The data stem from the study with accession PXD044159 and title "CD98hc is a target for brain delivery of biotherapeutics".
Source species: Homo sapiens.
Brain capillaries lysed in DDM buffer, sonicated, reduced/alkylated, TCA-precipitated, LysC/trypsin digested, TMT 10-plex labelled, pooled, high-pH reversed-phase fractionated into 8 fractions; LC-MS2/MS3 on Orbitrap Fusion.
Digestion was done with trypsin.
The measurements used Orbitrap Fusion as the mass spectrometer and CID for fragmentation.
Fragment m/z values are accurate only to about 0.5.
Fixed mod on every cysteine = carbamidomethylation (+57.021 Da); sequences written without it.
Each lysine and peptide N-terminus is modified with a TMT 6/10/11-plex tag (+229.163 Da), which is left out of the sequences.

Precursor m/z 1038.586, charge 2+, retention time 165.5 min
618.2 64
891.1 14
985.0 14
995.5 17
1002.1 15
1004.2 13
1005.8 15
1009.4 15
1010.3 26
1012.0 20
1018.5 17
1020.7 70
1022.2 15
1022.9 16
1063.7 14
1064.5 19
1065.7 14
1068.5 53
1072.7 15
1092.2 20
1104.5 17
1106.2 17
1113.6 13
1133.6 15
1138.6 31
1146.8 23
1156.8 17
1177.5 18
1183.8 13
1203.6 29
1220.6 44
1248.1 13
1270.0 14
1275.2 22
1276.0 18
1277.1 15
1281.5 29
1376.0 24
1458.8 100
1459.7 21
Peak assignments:
1203.6,y9
1458.8,y12 +PSA
618.2,b3 +LCD
1459.7,y12 iso1
Rank 1: LCDPSAPLAFLQASK [uncertain, 50%]
Precursor neutral mass: 2075.157 Da